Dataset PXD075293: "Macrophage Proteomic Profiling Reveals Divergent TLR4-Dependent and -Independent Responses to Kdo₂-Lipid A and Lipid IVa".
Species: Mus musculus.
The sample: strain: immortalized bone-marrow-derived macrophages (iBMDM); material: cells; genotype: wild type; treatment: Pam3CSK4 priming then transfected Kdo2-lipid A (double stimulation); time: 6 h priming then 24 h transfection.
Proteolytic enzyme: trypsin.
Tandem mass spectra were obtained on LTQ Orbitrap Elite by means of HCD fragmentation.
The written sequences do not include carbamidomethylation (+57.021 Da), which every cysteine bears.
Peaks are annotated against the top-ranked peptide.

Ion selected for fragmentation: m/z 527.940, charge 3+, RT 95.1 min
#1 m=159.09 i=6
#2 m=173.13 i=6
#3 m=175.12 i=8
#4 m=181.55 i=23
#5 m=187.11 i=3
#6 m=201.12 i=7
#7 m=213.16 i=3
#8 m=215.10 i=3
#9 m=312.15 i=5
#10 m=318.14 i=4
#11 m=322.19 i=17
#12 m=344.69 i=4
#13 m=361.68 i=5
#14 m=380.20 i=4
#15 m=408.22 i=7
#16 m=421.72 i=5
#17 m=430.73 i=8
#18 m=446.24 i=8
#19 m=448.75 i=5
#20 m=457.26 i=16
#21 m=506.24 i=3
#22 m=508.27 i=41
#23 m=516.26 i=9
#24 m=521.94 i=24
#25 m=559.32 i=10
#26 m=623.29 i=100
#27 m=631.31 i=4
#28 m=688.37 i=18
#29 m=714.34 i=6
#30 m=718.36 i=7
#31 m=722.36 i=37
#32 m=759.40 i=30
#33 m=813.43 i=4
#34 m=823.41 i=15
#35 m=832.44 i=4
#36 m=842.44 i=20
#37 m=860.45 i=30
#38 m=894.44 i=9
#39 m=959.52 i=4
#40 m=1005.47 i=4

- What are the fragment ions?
  175.12  y1
322.19  y2
508.27  y3
623.29  y4
312.15  y4²⁺
722.36  y5
361.68  y5²⁺
823.41  y6
894.44  y7
446.24  b4
559.32  b5
688.37  b6
344.69  b6²⁺
759.40  b7
380.20  b7²⁺
860.45  b8
430.73  b8²⁺
959.52  b9
1005.47  y8-H2O
718.36  y12-H2O²⁺
842.44  b8-H2O
421.72  b8-H2O²⁺
521.94  prec-H2O³⁺
173.13  internal TV-CO
187.11  internal VD-CO
201.12  internal TV
215.10  internal VD
318.14  internal PGY
159.09  Imm-W

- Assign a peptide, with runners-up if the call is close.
  KPGYLEATVDWFR (confidence 99%)

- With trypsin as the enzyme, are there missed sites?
  None were missed.